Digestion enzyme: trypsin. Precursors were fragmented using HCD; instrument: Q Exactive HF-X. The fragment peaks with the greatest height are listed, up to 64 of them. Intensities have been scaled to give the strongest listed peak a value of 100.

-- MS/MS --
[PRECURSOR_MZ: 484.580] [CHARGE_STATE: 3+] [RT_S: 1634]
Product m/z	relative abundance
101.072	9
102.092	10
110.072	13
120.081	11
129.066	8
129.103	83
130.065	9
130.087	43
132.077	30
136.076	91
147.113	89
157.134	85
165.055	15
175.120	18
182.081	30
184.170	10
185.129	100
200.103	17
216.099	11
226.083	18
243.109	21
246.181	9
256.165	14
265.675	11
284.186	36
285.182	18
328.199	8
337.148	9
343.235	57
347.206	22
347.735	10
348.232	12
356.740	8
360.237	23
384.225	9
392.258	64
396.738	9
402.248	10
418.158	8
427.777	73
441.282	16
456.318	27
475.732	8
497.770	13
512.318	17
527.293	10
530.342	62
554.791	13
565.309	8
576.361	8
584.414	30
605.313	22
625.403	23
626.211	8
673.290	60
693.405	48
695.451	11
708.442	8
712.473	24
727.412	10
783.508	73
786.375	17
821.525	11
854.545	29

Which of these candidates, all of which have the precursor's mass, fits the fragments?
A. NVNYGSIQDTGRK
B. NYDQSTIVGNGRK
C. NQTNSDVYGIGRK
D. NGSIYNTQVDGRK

Option C, NQTNSDVYGIGRK. Ion matches (b and y): 2 for A, 2 for B, 11 for C and 2 for D.

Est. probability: 99%
Peak identities: 101.072 imm(Q), 129.103 y1-18, 130.087 y1-17, 136.076 imm(Y), 147.113 y1, 226.083 b2-17, 243.109 b2, 265.675 y5^2, 347.206 y6^2, 360.237 y3, 396.738 y7^2, 418.158 TNSD internal, 497.770 y9^2, 530.342 y5, 554.791 y10^2, 605.313 y11^2, 693.405 y6